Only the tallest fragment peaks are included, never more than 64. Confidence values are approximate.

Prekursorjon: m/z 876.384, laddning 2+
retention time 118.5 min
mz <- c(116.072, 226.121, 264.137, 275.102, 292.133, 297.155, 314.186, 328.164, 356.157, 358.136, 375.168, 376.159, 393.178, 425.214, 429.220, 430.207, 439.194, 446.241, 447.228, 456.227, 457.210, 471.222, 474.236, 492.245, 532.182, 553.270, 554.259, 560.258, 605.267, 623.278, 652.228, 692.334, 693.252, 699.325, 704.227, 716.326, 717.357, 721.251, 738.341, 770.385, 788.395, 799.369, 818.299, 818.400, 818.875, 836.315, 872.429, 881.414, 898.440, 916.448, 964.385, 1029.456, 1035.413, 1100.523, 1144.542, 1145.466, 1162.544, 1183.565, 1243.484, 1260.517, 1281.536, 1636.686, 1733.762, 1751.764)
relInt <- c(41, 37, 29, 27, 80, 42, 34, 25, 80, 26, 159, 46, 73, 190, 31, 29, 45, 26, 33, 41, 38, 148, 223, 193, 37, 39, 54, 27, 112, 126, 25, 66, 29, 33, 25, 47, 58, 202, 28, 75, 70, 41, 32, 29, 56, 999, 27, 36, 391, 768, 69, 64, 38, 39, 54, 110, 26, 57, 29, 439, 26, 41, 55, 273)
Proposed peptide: QYTVPQAQPST(+79.97)PSGNP
Estimated confidence: probable, 95%
Modifications: phosphorylation on T11; Elemental formula: C72H111N20O29P; Matched intensity: 81%; Bond coverage: 9 of 15; Observed mass: 1750.753 Da; Stretches of unproven order: Q1-Y2, P5-Q6, P9-S10, P12-N15
Explained peaks:
116.072 y1+
471.222 y5+
652.228 y6+
836.315 y8+
964.385 y9+
1035.413 y10+
1260.517 y12+
292.133 b2+
393.178 b3+
492.245 b4+
717.357 b6+
788.395 b7+
916.448 b8+
1100.523 b10+
1281.536 b11+
1636.686 b15+
356.157 y4-H2O+
554.259 y6-H3PO4+
721.251 y7-H2O+
738.341 y8-H3PO4+
818.299 y8-H2O+
1145.466 y11-H2O+
1162.544 y12-H3PO4+
1243.484 y12-NH3+
275.102 b2-NH3+
375.168 b3-H2O+
474.236 b4-H2O+
770.385 b7-H2O+
898.440 b8-H2O+
1183.565 b11-H3PO4+
264.137 a2+
1751.764 p+
226.121 internal-PQ
297.155 internal-PQA
328.164 internal-QAQ
425.214 internal-PQAQ

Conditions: Recorded for this sample: organism: Hordeum vulgare; material: seed embryo; extract: phosphopeptide enrichment (HAMMOC). The protease used was trypsin. Source instrument: TripleTOF 5600.